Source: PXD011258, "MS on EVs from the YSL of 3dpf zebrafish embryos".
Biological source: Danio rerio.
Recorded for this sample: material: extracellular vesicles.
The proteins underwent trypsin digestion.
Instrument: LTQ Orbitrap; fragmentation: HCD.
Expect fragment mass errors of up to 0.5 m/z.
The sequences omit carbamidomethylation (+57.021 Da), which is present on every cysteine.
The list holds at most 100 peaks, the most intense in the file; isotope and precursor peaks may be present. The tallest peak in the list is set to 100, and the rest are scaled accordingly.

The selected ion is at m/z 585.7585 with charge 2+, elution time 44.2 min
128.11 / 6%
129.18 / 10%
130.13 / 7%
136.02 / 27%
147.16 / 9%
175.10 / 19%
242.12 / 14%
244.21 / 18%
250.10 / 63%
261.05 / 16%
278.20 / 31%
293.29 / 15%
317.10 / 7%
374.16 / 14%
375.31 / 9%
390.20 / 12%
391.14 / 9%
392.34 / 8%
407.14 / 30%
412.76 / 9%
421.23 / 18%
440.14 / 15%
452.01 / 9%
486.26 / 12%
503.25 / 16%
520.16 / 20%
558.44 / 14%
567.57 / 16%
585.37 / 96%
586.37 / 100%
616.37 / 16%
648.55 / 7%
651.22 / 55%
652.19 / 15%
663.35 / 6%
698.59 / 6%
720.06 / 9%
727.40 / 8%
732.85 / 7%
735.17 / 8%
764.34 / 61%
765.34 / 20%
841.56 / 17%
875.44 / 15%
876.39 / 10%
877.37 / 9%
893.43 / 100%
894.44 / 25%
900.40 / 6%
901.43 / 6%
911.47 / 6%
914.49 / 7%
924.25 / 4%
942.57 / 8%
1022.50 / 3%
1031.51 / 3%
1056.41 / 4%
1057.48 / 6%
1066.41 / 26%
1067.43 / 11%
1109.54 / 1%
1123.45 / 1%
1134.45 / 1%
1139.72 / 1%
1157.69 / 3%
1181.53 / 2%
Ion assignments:
- 136.02: immonium Y
- 175.10: y1
- 250.10: a2
- 261.05: b2-NH3
- 278.20: b2
- 317.10: y5-H2O^2
- 374.16: y3-NH3
- 390.20: b3-NH3
- 391.14: y3
- 407.14: b3
- 503.25: b4-NH3 or y4-NH3
- 520.16: y4 or b4
- 651.22: y5
- 652.19: y5 M+1
- 764.34: y6
- 765.34: y6 M+1
- 875.44: y7-H2O
- 893.43: y7
- 894.44: y7 M+1
- 1056.41: y8
Possible sequences: {"NYELMESER": "99%"}
Chemical formula: C48H75N13O19S; Monoisotopic mass: 1169.5023 Da; Error: +0.1 ppm; Intensity explained: 49%; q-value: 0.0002; From protein: Erlin-2 (erlin2, A3QK16); Protein positions: 181-189; Species: Danio rerio; Neutral mass: 1169.502 Da